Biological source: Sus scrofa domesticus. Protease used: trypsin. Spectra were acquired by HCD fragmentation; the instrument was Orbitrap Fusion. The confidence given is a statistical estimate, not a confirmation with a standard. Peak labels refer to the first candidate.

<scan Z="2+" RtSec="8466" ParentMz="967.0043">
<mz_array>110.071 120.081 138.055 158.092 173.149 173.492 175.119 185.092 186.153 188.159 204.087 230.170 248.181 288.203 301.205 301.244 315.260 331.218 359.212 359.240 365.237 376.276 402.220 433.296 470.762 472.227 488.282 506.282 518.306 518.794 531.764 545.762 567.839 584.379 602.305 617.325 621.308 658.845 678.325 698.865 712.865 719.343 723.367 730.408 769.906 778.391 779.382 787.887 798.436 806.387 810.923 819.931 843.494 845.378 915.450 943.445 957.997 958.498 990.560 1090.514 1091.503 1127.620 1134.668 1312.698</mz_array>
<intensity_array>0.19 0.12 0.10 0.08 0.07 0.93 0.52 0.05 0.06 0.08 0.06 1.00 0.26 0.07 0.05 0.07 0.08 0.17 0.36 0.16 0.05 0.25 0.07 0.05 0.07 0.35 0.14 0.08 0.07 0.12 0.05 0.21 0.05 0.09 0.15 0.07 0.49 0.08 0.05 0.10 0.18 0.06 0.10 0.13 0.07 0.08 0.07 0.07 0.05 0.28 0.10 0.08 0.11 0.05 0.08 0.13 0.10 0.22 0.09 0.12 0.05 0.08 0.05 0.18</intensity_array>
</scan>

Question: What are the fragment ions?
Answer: 175.119 = y1 +R, 288.203 = y2 +I, 359.240 = y3 +A, 488.282 = y4 +E, 617.325 = y5 +E, 730.408 = y6 +L, 843.494 = y7 +I, 990.560 = y8 +F, 1127.620 = y9 +H, 1312.698 = y11 +GQ, 359.212 = b1 +[TMT6plex]-E, 506.282 = b2 +F, 621.308 = b3 +N[Deamidated], 678.325 = b4 +G, 806.387 = b5 +Q, 943.445 = b6 +H, 1090.514 = b7 +F, 545.762 = b7++, 602.305 = b8++ +I, 658.845 = b9++ +L, 723.367 = b10++ +E, 787.887 = b11++ +E, 158.092 = y1-NH3, 331.218 = a1, 778.391 = a5, 915.450 = a6, 957.997 = precursor-H2O++, 958.498 = precursor-NH3++, 110.071 = imm. H, 120.081 = imm. F, 230.170 = intact tag

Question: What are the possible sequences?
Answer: [TMT6plex]-EFN[Deamidated]GQHFILEEAIR (confident)

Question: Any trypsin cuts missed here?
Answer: The peptide contains none.

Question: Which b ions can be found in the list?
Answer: b1, b2, b3, b4, b5, b6, b7, b8, b9, b10 and b11.